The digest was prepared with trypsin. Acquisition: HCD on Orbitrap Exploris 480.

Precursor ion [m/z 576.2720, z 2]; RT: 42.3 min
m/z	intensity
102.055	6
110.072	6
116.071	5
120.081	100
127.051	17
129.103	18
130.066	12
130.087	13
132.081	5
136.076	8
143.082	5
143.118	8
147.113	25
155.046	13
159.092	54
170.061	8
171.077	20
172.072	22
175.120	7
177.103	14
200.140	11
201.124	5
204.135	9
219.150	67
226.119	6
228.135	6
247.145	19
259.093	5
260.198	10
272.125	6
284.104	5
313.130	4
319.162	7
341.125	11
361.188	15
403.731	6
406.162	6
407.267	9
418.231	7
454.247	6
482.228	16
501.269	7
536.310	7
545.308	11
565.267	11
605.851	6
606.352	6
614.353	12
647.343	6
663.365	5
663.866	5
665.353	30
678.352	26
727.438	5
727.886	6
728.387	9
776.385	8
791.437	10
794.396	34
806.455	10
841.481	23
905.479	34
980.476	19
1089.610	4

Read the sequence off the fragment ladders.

For precursor m/z 576.2720 and charge 2+: neutral mass 1150.529 Da.

y ladder, starting at 19.018 for water plus a proton, read from the C-terminus:
y1 147.113: +128.095 = K
y2 260.198: +113.085 = L/I
y3 407.267: +147.069 = F
y4 536.310: +129.043 = E
y5 665.353: +129.043 = E
y6 794.396: +129.043 = E
y7 980.476: +186.080 = W
From the last y ion to the intact peptide (MH+): 171.06 = a gap consistent with G + N

Sequence with mass gaps: [171.06]WEEEFLK. I and L are not distinguished.

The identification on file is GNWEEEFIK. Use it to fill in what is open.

GN weighs 171.064, for the gap of 171.06.
Peptide mass: 1150.529 Da (calculated).

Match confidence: 0.99
Fragment matches: 102.055 is imm(E), 120.081 is imm(F), 129.103 is y(1)-H2O, 130.087 is y(1)-NH3, 147.113 is y(1), 155.046 is b(2)-NH3, 159.092 is imm(W), 172.072 is b(2), 259.093 is EE internal, 260.198 is y(2), 341.125 is b(3)-NH3, 406.162 is EEF internal, 407.267 is y(3), 482.228 is y(7)-NH3^2+, 536.310 is y(4), 647.343 is y(5)-H2O, 665.353 is y(5), 776.385 is y(6)-H2O, 794.396 is y(6), 980.476 is y(7)